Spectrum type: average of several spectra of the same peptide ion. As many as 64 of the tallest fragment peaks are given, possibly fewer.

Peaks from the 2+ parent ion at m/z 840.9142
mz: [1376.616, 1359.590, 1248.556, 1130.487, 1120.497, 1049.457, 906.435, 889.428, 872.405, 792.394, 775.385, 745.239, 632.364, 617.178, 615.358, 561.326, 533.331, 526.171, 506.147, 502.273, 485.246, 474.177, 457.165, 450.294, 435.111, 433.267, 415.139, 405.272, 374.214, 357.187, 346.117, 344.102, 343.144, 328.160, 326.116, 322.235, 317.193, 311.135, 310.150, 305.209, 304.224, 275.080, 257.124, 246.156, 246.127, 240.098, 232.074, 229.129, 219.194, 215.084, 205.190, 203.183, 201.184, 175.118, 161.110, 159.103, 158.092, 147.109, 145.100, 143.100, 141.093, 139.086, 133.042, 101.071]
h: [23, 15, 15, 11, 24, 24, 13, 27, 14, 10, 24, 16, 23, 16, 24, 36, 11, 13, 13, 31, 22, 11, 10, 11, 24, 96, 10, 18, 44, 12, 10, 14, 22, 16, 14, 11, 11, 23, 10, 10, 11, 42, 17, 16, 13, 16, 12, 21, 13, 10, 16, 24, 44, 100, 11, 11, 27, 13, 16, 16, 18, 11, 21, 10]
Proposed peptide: [+304.2054]-QQAC[+57.0215]NC[+57.0215]IQGAAR, probability 99%
Mods: an iTRAQ 8-plex tag on the N-terminus, carbamidomethylation on C4 and carbamidomethylation on C6
Elemental formula: C59[13C]7H113N24[15N]O22S2
Theoretical neutral mass: 1679.8139 Da
Intensity explained: 64%
Backbone bonds with an ion: 11 of 11
From protein: Non-specific lipid-transfer protein 1 (LTP1, Q42589)
Protein positions: 71-82
Protein's organism: Arabidopsis thaliana
Residues whose order the peaks leave open: none
What each peak is: 175.118 y1+, 433.267 b1+, 374.214 y4+, 275.080 internal C[+57.0215]N, 561.326 b2+, 502.273 y5+, 158.092 y1-NH3+, 889.428 y8+, 1049.457 y9+, 615.358 y6+, 775.385 y7+, 1120.497 y10+, 435.111 internal C[+57.0215]NC[+57.0215], 632.364 b3+, 485.246 y5-NH3+, 133.042 immonium C(cam), 229.129 y2-NH3+, 405.272 a1+, 257.124 internal QGA, 328.160 internal QGAA, 246.156 y2+, 1248.556 y11+, 872.405 y8-NH3+, 506.147 internal AC[+57.0215]NC[+57.0215], 906.435 b5+, 232.074 internal AC[+57.0215], 357.187 y4-NH3+, 533.331 a2+, 317.193 y3+, 474.177 internal QAC[+57.0215]N, 305.209 whole tag, 346.117 internal AC[+57.0215]N, 101.071 immonium Q, 792.394 b4+

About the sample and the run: The analysed material came from Arabidopsis thaliana. How were the ions fragmented? By HCD.